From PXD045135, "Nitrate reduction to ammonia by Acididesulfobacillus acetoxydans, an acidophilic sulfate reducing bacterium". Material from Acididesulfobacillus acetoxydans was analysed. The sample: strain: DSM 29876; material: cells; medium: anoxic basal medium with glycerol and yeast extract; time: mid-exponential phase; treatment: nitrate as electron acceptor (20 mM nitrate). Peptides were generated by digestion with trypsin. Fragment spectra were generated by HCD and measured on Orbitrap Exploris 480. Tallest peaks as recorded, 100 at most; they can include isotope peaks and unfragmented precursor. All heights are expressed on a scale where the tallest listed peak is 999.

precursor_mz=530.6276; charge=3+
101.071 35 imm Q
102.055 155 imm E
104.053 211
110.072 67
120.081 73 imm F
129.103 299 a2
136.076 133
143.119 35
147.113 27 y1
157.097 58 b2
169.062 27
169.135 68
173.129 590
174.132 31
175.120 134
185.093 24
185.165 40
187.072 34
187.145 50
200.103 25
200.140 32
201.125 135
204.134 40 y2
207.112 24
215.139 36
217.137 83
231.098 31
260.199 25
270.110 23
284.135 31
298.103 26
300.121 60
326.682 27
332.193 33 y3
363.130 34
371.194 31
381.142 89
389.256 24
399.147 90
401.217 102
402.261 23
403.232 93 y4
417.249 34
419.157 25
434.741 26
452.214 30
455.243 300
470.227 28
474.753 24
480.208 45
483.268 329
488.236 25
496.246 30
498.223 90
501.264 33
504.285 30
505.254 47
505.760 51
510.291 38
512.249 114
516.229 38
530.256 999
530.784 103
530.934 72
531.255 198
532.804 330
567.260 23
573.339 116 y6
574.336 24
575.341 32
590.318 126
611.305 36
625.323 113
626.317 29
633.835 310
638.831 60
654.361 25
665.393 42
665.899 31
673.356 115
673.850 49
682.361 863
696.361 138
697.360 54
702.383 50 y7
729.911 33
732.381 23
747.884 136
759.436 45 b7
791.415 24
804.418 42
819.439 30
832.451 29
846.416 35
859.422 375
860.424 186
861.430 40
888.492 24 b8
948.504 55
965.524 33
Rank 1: GVVKVFEEEGIAQGK (90%)
Precursor mass error: +9.4 ppm; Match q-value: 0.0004; Protein match: Citrate lyase beta subunit-like (DEACI_2824, A0A8S0XZ75); Protein positions: 246-260; Taxon: Acididesulfobacillus acetoxydans; Residues whose order the peaks leave open: G1-V2, V3-E7, G10-I11
Looks chimeric with: SIYADSYLK, charge 2, m/z 530.27; its peaks: b2 = 201.125, y2 = 260.199, y4 = 510.291, y5 = 625.323, y6 = 696.361, y7 = 859.422